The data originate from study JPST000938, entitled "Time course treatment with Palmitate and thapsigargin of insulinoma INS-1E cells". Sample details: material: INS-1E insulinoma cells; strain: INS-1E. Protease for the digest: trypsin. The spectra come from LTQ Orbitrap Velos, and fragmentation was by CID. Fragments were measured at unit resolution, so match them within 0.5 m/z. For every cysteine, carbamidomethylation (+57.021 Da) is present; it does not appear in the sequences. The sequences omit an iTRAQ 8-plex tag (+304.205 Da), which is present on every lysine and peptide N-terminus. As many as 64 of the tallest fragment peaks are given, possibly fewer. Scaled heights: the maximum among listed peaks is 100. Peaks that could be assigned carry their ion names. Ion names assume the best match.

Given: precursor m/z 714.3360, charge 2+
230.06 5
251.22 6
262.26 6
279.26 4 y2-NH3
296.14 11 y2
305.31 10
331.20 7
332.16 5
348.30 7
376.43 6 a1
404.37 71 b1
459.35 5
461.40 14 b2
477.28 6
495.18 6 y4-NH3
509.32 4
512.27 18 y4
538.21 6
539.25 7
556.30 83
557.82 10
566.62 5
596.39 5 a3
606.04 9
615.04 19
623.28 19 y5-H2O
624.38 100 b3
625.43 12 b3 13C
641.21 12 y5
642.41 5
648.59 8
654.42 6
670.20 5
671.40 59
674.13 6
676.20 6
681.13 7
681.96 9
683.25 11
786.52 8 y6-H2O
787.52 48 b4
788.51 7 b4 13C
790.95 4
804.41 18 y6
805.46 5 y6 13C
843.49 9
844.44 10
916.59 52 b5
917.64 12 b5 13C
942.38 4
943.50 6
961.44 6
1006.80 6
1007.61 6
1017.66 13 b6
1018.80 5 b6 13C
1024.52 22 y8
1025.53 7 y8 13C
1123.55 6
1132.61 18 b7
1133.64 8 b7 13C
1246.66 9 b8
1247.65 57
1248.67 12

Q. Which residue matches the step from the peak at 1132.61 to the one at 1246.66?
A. Between the peaks lies a gap of 114.05, matching asparagine (N), for which the residue mass is 114.04.

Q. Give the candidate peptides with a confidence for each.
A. VGYYETDNY
Confidence in the match: high

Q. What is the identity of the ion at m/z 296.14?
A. The signal at m/z 296.14 corresponds to y2, namely the last 2 residues (NY), charge 1+.

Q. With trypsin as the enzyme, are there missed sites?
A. The peptide contains none.